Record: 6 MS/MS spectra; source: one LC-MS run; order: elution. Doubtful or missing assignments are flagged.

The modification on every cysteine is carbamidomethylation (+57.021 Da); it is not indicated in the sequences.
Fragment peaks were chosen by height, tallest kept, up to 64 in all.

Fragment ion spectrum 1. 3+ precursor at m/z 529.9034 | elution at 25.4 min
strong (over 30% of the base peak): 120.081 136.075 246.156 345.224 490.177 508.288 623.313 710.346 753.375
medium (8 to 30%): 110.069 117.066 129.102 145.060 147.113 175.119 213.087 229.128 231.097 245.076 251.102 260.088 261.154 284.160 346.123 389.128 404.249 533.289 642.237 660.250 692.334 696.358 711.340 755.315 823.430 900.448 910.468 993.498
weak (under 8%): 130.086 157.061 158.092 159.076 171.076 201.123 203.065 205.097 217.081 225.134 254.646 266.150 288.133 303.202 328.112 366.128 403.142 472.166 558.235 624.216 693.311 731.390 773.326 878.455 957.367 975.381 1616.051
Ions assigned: no assignments
Candidate: no confident match
Several fragments fit a peptide of similar m/z: GTFGYETGVK, charge 2, m/z 529.76; its peaks: 147.113 is y1; 159.076 is b2; 303.202 is y3; 404.249 is y4; 533.289 is y5; 696.358 is y6; 753.375 is y7; 900.448 is y8

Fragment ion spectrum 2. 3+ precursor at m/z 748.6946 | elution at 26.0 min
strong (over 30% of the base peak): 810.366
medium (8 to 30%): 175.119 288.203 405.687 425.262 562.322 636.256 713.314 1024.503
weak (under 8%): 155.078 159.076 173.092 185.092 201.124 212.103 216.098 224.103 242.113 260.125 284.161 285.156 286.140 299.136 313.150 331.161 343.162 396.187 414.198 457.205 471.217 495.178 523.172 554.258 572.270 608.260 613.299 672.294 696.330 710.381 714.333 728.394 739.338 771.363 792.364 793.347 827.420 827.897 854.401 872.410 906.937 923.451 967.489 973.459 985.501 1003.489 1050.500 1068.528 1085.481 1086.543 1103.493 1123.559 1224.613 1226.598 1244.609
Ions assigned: no assignments
Candidate: no confident match

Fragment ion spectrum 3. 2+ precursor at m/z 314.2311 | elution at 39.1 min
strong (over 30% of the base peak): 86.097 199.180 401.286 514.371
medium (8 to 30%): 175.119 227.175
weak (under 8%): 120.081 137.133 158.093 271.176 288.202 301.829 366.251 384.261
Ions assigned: no assignments
Candidate: no confident match

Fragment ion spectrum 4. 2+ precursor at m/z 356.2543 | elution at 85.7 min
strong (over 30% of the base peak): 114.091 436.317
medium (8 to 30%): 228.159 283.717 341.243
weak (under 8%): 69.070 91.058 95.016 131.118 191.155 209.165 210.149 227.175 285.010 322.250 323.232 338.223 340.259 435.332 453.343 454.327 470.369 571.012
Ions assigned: no assignments
Candidate: unknown

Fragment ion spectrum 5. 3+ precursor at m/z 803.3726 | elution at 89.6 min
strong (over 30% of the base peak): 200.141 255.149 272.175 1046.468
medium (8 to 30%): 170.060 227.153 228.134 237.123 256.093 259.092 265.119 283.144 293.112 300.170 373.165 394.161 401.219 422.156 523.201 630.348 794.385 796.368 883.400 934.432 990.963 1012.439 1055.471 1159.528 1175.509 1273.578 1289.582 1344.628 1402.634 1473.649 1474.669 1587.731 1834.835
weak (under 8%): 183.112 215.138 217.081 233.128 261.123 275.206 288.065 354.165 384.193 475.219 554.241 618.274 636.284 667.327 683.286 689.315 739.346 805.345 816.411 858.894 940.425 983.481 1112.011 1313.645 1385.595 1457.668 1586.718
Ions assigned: no assignments
Candidate: none found

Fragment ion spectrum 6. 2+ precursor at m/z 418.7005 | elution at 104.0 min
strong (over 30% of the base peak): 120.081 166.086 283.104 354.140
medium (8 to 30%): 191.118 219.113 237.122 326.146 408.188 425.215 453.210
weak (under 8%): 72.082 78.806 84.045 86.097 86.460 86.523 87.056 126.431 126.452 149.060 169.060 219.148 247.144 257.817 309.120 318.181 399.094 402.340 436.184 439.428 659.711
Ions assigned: no assignments
Candidate: none found

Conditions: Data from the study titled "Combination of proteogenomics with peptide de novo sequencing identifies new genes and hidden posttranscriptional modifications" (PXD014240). The specimen is from Sordaria macrospora. The sample: strain: R19027 (wild type); genotype: wild type; genome: PRJNA391581; material: mycelium; time: 7 days; medium: BMM liquid medium; method: trypsin digestion, pH 8. Enzyme used for proteolysis: trypsin.